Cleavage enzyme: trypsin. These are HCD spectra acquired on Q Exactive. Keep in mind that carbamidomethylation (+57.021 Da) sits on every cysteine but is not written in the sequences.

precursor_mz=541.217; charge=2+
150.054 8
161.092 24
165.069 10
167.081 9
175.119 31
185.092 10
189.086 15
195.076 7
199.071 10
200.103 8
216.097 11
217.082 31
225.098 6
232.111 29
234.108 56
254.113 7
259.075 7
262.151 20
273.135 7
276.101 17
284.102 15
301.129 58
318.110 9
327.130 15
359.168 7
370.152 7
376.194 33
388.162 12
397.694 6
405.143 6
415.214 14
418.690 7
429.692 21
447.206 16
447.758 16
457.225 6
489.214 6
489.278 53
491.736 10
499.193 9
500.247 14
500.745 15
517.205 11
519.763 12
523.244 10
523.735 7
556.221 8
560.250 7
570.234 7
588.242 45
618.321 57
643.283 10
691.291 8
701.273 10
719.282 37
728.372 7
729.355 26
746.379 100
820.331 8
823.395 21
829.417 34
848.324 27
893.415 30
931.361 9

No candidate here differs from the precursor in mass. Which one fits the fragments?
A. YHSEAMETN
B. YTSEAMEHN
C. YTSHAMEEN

A fits best. The b and y ions that match come to 7 for A, 1 for B and 4 for C.

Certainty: 0.99
Annotated peaks:
b2: 301.129
y2: 234.108
b5: 588.242
b6: 719.282
y2-17: 217.082
b7: 848.324
b3: 388.162
y2-18: 216.097
b4: 517.205
b6-18: 701.273
b8-18: 931.361
b4-18: 499.193
a7: 820.331
a6: 691.291
b3-18: 370.152
a5: 560.250
a2: 273.135
b5-18: 570.234
Probably mixed in: STM(ox)QELNSR, charge 2, m/z 541.25; its peaks: y1 175.119, b2 189.086, y2 262.151, y3 376.194, y4 489.278, y5 618.321, y6 746.379, y7 893.415